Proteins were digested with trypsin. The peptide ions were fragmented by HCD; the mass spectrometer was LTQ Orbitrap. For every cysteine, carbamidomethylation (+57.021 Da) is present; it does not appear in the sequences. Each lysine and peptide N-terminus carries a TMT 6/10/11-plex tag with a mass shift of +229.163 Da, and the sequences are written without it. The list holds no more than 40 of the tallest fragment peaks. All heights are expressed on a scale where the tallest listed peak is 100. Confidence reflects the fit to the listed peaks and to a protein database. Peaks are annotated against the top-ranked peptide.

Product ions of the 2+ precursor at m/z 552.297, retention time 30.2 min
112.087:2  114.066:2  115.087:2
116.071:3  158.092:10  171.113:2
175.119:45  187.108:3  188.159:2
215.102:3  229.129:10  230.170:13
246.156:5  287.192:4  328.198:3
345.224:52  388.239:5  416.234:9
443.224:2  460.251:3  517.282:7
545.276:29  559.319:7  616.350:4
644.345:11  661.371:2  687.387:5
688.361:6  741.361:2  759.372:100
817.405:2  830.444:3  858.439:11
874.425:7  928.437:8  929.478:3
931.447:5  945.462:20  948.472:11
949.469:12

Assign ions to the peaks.
175.119 (y1 +R); 246.156 (y2 +A); 345.224 (y3 +V); 460.251 (y4 +D); 559.319 (y5 +V); 688.361 (y6 +E); 817.405 (y7 +E); 287.192 (b1 +G); 416.234 (b2 +E); 545.276 (b3 +E); 644.345 (b4 +V); 759.372 (b5 +D); 858.439 (b6 +V); 929.478 (b7 +A); 158.092 (y1-17); 229.129 (y2-17); 328.198 (y3-17); 443.224 (y4-17); 741.361 (b5-18); 388.239 (a2); 517.282 (a3); 616.350 (a4); 830.444 (a6); 171.113 (VA internal); 187.108 (VD-28 internal); 215.102 (VD internal); 112.087 (immonium R-17); 230.170 (cleaved tag)

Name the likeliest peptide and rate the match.
GEEVDVAR
ID confidence: 0.99
Not ruled out: none found

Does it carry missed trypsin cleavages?
Zero.

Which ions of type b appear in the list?
b1, b2, b3, b4, b5, b6 and b7.